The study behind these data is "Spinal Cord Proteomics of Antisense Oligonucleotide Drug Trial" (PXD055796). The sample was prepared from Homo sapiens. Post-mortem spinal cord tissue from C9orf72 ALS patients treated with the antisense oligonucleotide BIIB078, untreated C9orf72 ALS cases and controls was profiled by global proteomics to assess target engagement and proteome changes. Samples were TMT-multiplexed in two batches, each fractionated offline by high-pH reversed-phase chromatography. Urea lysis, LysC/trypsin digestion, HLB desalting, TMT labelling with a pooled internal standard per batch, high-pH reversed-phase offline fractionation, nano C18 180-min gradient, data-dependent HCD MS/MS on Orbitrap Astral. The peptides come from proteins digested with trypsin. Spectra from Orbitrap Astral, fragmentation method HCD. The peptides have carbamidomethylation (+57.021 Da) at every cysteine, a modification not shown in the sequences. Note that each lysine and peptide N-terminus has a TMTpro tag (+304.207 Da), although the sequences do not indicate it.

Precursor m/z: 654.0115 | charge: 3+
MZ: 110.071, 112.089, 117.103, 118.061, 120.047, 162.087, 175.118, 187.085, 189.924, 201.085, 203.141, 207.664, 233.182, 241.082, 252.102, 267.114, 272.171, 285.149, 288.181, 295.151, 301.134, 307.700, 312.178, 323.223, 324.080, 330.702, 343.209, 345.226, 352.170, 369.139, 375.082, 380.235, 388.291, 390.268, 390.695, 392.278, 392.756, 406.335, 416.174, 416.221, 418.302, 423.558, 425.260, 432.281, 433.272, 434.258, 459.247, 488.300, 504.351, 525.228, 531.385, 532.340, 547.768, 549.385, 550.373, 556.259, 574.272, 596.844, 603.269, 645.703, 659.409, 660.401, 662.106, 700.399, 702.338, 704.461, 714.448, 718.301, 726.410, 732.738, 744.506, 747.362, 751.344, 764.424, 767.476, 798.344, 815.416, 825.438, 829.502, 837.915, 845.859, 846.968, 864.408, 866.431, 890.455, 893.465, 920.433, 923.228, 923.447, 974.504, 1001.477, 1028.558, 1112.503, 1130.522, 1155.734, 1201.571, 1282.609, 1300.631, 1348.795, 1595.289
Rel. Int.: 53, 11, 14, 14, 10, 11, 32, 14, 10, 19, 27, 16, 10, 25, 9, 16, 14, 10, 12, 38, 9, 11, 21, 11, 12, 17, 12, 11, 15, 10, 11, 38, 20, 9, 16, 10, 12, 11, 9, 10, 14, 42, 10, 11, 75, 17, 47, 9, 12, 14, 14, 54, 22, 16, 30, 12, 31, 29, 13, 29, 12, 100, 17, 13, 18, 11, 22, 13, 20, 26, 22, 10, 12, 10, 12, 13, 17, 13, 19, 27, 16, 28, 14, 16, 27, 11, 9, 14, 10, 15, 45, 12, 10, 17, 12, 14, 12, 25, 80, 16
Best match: QVQVAEEGLQDFHR
Confidence in the match: 99%
Share of listed intensity explained: 33%
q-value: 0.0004
Taxon: Homo sapiens
Observed mass: 1959.013 Da
Ion assignments:
175.118 y1
312.178 y2
459.247 y3
574.272 y4
702.338 y5
815.416 y6
1001.477 y8
1130.522 y9
1201.571 y10
1300.631 y11
433.272 b1
532.340 b2
660.401 b3
893.465 b13++
295.151 y2-NH3
556.259 y4-H2O
1112.503 y9-H2O
1282.609 y11-H2O
504.351 a2
110.071 Imm-H